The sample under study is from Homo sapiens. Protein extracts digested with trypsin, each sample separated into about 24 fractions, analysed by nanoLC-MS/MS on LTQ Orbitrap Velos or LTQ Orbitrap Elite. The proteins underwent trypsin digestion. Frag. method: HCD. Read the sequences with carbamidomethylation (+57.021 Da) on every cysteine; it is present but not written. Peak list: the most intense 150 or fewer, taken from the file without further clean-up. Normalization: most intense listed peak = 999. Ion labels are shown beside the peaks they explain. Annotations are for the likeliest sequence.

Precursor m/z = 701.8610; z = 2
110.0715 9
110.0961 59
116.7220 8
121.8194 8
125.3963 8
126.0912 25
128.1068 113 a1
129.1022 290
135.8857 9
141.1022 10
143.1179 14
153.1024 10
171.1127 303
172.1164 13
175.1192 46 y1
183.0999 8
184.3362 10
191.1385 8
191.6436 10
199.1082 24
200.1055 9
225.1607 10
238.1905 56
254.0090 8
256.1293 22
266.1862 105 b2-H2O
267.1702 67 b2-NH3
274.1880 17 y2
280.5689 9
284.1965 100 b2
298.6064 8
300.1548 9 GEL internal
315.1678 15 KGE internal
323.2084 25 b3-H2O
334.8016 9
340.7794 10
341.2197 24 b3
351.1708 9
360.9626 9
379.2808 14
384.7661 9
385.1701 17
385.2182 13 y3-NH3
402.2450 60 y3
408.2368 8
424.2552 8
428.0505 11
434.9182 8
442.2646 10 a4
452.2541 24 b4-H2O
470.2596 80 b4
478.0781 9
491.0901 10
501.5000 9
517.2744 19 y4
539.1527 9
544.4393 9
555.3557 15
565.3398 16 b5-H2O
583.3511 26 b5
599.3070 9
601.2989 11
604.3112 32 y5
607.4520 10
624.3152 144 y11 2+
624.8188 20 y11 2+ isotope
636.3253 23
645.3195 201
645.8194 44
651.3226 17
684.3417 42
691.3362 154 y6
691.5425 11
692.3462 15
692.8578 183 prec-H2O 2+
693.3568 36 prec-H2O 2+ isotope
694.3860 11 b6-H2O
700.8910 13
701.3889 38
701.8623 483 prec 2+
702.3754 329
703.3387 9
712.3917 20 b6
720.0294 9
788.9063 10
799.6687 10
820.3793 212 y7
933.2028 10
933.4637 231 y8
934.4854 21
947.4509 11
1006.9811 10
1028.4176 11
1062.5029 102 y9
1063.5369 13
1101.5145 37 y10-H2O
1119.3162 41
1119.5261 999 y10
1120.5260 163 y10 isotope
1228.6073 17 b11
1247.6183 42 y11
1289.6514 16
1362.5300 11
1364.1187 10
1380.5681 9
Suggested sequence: [+42.0106]-LKGELESSDQVR
Assignment confidence: 99%
Other candidates: none in contention
Chemical formula: C58H99N17O23
Theoretical neutral mass: 1401.7100 Da
Mass error: -1.8 ppm
Protein match: Ribosome-binding protein 1 (RRBP1, Q9P2E9)
Neutral mass: 1401.707 Da
Stretches of unproven order: none